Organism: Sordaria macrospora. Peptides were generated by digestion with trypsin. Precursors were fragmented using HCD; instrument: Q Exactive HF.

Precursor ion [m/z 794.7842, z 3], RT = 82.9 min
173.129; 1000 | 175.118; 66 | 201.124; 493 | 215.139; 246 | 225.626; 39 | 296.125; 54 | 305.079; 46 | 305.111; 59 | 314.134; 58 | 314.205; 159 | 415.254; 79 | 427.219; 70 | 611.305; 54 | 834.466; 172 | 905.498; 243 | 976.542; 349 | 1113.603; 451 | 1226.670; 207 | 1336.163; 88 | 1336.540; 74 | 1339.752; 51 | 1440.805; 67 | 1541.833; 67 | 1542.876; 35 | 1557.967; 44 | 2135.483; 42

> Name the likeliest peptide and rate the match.
SILTPSELTTLLHAASSLTSLAR
Confidence: 99%
Close rivals: none close

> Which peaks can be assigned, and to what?
175.118 -> y1, 834.466 -> y8, 905.498 -> y9, 976.542 -> y10, 1113.603 -> y11, 1226.670 -> y12, 1339.752 -> y13, 1440.805 -> y14, 201.124 -> b2, 314.205 -> b3, 415.254 -> b4, 173.129 -> a2, 215.139 -> int. LT, 296.125 -> int. PSE-H2O, 314.134 -> int. PSE, 427.219 -> int. PSEL

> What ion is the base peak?
The annotation at m/z 173.129 is a2, which stands for the first 2 residues (SI), charge 1+, minus CO.

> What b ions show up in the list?
b2, b3 and b4.